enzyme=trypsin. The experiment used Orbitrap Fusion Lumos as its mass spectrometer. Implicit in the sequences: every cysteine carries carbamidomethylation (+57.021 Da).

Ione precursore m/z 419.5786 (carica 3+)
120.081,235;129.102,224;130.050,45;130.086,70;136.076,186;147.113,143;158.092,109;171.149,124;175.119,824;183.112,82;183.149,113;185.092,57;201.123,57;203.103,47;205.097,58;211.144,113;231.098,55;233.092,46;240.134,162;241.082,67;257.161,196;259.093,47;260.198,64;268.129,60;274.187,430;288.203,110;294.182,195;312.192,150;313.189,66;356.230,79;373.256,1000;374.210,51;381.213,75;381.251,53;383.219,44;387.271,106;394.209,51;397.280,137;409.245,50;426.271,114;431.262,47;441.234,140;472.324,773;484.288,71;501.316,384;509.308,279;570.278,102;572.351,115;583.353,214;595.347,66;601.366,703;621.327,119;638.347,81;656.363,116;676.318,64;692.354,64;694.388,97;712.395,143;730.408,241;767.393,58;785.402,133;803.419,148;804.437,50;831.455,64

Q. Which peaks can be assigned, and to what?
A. 158.092 -> y1-NH3, 175.119 -> y1, 183.149 -> internal PL-CO, 185.092 -> internal SP, 203.103 -> internal TE-CO, 211.144 -> internal PL, 231.098 -> internal TE, 241.082 -> internal EE-H2O, 257.161 -> y2-NH3, 259.093 -> internal EE, 274.187 -> y2, 294.182 -> internal PLT-H2O, 312.192 -> internal PLT, 313.189 -> b3, 356.230 -> y3-NH3, 373.256 -> y3, 409.245 -> b4-NH3, 426.271 -> b4, 441.234 -> internal PLTE, 472.324 -> y4, 509.308 -> b5-H2O, 570.278 -> internal PLTEE, 583.353 -> y5-H2O, 601.366 -> y5, 638.347 -> b6-H2O, 656.363 -> b6, 712.395 -> y6-H2O, 730.408 -> y6, 767.393 -> b7-H2O, 785.402 -> b7, 831.455 -> y7

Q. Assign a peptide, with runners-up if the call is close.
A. KSPLTEEVVVR (prob. 0.99)

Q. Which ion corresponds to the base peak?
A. The ion y3 gives the peak at m/z 373.256; it corresponds to the last 3 residues (VVR), charge 1+.

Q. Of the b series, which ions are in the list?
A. b3, b4, b6 and b7.